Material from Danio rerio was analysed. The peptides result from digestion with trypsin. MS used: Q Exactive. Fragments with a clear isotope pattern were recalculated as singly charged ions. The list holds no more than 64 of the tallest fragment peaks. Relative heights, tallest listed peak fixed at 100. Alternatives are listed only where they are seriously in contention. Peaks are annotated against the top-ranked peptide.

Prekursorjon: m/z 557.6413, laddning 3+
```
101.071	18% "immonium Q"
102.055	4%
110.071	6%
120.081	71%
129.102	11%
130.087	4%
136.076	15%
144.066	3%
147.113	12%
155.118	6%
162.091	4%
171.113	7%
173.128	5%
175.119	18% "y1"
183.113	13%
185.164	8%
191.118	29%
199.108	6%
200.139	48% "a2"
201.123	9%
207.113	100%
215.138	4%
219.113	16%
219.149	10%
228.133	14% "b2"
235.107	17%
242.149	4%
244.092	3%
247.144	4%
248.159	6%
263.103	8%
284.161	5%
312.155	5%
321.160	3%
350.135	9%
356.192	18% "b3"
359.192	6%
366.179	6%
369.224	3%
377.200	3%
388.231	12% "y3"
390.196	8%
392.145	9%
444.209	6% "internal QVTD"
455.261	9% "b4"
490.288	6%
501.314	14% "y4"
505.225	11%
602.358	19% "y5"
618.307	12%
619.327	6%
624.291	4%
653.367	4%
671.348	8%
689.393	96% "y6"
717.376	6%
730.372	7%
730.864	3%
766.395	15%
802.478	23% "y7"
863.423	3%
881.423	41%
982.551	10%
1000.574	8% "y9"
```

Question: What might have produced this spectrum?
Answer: NLQVTDPTISTLNVR, almost certain, 99%

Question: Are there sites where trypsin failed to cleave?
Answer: It has none.

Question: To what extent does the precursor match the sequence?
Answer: From the calculated m/z, 557.6406, an error of +1.3 ppm follows.